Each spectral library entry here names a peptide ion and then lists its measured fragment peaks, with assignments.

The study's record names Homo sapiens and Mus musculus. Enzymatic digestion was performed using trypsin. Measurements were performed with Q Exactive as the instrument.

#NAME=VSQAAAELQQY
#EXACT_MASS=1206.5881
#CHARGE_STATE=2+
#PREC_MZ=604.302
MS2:
293.111;999 <y2-17>, 292.129;820 <y2-18>, 182.081;560 <y1>, 310.140;521 <y2>, 136.076;497 <immonium Y>, 404.144;374, 242.149;364, 353.182;334,
216.098;312, 657.316;311 <b7>, 240.098;301, 247.108;299, 287.135;298 <SQA internal>, 913.475;263, 421.173;260 <y3-17>, 358.174;242 <SQAA internal>,
315.167;237 <b3>, 201.087;231, 165.054;222, 239.114;202, 411.198;196, 340.162;193, 424.195;155, 420.191;154 <y3-18>,
325.151;140, 370.211;138 <LQQ internal>, 297.154;136 <b3-18>, 257.124;135, 403.159;119, 770.415;119 <b8>, 386.204;115 <b4>, 447.253;107,
777.392;106, 424.255;103, 456.242;103, 695.345;99, 540.244;98, 429.207;97, 272.123;97 <AAE internal>, 640.298;97 <b7-17>,
667.447;96, 129.066;94, 197.129;88, 439.235;88 <b5-18>, 639.307;82 <b7-18>, 528.277;81 <b6>, 214.119;79 <AAA internal>, 225.124;77,
387.242;72, 343.162;68 <AAAE internal>, 129.103;68, 269.124;67 <SQA-18 internal>, 479.639;64, 339.201;59, 120.080;58, 254.114;56 <AAE-18 internal>,
247.872;51, 146.093;50, 169.098;48 <b2-18>, 171.076;44, 215.138;43, 159.113;42 <a2>, 227.592;41, 222.129;40,
147.113;39, 187.109;36 <b2>, 184.320;34, 134.982;34, 143.082;33, 143.930;31, 130.087;31, 131.527;29,
146.311;27, 166.060;19
Reliability: 99%

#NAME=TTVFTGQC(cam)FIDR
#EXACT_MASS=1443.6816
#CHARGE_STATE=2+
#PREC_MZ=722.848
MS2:
1143.525;999 <y9>, 996.457;967 <y8>, 895.408;899 <b8>, 284.160;508 <b3-18>, 185.092;435 <b2-18>, 1242.596;276 <y10>, 710.328;247 <y5>, 203.103;201 <b2>,
175.119;199 <y1>, 838.385;139 <y6>, 1145.521;124, 550.299;120 <y4>, 302.170;115 <b3>, 249.123;114 <FT internal>, 219.149;113 <VF-28 internal>, 1125.503;107 <y9-18>,
120.078;98, 290.146;93 <y2>, 563.259;89 <y9-18^2+>, 403.230;86 <y3>, 130.086;85, 349.207;83, 1224.587;62 <y10-18>, 424.289;61,
157.097;58, 572.265;54 <y9^2+>, 239.139;54, 247.144;51 <VF internal>, 303.215;46, 141.065;46 <TG-18 internal>, 176.107;43, 348.192;42 <TVF internal>,
221.128;41 <FT-28 internal>, 173.129;39 <TV-28 internal>, 332.161;31, 159.077;28 <TG internal>, 718.337;25 <b7-17>, 878.383;24 <b8-17>, 1244.589;24, 490.228;24,
421.245;23 <a4>, 212.139;22, 231.112;22 <FT-18 internal>, 603.316;21, 514.271;20, 201.123;19 <TV internal>, 873.479;18, 822.344;18,
330.182;18 <TVF-18 internal>, 553.255;18, 817.407;17, 187.071;17, 533.268;17 <y4-17>, 389.180;17, 415.199;17, 228.134;16,
200.139;16, 240.135;15, 287.138;15, 653.089;15, 136.075;15, 571.288;15, 431.226;14 <b4-18>, 498.735;13 <y8^2+>,
771.411;13, 505.086;13, 588.769;13, 489.729;12 <y8-18^2+>, 552.374;12, 503.216;12, 266.150;12, 449.238;12 <b4>,
387.202;12, 448.209;12 <y7^2+>, 257.197;11, 412.171;11, 304.163;11, 496.255;11, 996.250;11, 373.188;11,
126.091;11, 317.174;10, 317.227;10
Reliability: 99%

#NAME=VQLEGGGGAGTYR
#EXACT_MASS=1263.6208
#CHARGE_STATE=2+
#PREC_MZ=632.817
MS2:
795.372;999 <y9>, 1037.500;922 <y11>, 228.134;841 <b2>, 924.413;725 <y10>, 211.107;256 <b2-17>, 738.352;250 <y8>, 424.305;181, 341.217;163 <b3>,
926.454;119, 175.119;108 <y1>, 681.327;97 <y7>, 496.251;90 <y4>, 194.081;76, 574.273;61 <y12-18^2+>, 243.134;54 <LE internal>, 129.102;50,
204.086;49, 1138.209;48, 909.943;46, 906.415;46, 300.157;43 <LEG internal>, 215.140;39 <LE-28 internal>, 147.112;37, 242.148;37 <QL internal>,
506.164;33, 470.266;33, 138.055;30, 200.139;30 <a2>, 130.086;28, 304.932;28, 129.066;26 <GA internal>, 197.128;26,
353.185;24, 395.492;24, 168.064;20, 200.559;19, 172.096;18, 248.122;18, 259.813;18, 175.071;18,
236.006;17, 143.713;17, 158.570;15, 126.055;15, 126.092;15, 120.555;13
Reliability: 99%